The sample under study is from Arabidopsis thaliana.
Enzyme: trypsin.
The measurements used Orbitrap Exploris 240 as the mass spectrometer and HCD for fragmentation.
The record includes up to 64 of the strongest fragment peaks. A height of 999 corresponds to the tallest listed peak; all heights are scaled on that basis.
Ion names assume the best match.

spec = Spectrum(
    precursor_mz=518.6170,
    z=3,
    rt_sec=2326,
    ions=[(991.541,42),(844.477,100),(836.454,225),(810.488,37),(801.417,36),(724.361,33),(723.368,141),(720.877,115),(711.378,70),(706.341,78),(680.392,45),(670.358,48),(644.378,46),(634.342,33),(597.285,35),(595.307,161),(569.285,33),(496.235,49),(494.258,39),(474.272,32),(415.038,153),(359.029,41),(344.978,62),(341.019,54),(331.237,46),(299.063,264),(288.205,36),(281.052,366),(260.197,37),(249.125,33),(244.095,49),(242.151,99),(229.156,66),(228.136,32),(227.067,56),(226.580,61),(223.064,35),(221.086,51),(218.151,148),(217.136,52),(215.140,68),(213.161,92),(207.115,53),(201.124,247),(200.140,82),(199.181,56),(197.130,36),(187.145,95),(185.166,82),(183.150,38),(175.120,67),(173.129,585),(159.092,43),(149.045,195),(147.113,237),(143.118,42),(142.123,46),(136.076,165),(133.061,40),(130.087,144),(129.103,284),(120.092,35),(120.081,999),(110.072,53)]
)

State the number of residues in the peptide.
Residue count: 15.

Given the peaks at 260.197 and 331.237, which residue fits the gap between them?
The gap comes to 71.040. The residue that fits is alanine (A), residue mass 71.037.

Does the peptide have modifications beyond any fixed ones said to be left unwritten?
No modification to report.

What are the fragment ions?
y1 147.113 | y2 260.197 | y3 331.237 | y6 634.342 | y8 844.477 | y9 991.541 | y13^2+ 670.358 | y14^2+ 720.877 | b2 215.140 | y1-18 129.103 | y1-17 130.087 | b2-18 197.130 | a2 187.145 | Imm-H 110.072 | Imm-F 120.081

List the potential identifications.
ITGGPHFPLTSDALK
Estimated probability: 0.99
Lower-ranked matches: none

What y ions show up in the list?
y1, y2, y3, y6, y8, y9, y13 and y14.

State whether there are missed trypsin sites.
No site was missed.

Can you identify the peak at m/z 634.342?
That's y6 at m/z 634.342, in other words the last 6 residues (TSDALK), charge 1+.